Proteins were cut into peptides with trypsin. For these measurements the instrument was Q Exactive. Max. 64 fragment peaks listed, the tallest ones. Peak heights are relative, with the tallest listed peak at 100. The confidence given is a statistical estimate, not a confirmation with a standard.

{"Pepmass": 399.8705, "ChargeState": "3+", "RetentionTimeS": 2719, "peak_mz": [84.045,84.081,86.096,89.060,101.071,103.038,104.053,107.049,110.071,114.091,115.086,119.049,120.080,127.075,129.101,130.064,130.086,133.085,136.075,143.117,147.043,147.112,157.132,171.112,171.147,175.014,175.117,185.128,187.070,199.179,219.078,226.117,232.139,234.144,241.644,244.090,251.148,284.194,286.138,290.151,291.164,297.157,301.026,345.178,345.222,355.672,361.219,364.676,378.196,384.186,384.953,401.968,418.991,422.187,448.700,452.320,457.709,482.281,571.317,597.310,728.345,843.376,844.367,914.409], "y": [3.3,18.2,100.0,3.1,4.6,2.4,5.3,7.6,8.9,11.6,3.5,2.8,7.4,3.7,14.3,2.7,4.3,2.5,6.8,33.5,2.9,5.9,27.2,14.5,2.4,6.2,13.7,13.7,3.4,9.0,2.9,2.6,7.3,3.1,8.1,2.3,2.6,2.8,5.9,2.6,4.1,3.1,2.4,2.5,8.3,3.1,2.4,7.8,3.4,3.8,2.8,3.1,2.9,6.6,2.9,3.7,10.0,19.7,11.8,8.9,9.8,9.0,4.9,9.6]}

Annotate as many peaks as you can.
175.117: y1+
232.139: y2+
345.222: y3+
482.281: y4+
241.644: y4++
597.310: y5+
728.345: y6+
364.676: y6++
843.376: y7+
422.187: y7++
914.409: y8+
457.709: y8++
185.128: b2+
284.194: b3+
290.151: y5-H2O++
355.672: y6-H2O++
448.700: y8-H2O++
157.132: a2+
143.117: int. AV-CO
171.112: int. AV
187.070: int. AD
251.148: int. HL
286.138: int. VAD
86.096: immonium L/I
104.053: immonium M
110.071: immonium H

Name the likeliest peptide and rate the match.
#1 LAVADMDHLGR (prob. 99%)